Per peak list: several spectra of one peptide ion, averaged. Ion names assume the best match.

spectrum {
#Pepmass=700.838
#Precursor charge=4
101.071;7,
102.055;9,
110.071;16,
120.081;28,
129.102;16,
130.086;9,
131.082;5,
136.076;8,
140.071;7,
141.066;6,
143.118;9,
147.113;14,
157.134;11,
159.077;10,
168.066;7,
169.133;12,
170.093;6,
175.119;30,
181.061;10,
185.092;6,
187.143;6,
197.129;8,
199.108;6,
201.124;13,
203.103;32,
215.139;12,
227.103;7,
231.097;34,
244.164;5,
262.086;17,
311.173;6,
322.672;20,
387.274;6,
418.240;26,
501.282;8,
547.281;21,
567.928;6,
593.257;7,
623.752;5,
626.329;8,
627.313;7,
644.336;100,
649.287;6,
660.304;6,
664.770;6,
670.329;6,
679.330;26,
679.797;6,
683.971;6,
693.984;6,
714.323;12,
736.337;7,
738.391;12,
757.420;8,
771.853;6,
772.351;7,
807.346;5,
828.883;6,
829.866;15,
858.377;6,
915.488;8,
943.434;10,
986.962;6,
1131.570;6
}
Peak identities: 175.119 [y(1)]; 418.240 [y(4)]; 547.281 [y(5)]; 644.336 [y(6)]; 322.672 [y(6) 2+]; 757.420 [y(7)]; 915.488 [y(9)]; 231.097 [b(2)]; 626.329 [y(6)-H2O]; 627.313 [y(6)-NH3]; 203.103 [a(2)]; 131.082 [int SA-CO]; 141.066 [int SA-H2O]; 159.077 [int SA]; 187.143 [int TL-CO]; 197.129 [int TL-H2O]; 199.108 [int PE-CO]; 215.139 [int TL]; 227.103 [int PE]; 102.055 [imm(E)]; 120.081 [imm(F)]
Best hit: TELEGIFNDSTLLADLDSALPEGSVR + a potassium ion in place of a proton (+37.956 Da) (site open) - fairly confident
From protein: Formyltetrahydrofolate deformylase (purU, P37051)
Position in protein: 52-77

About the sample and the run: Organism(s): Escherichia coli. Fragmentation was done with HCD.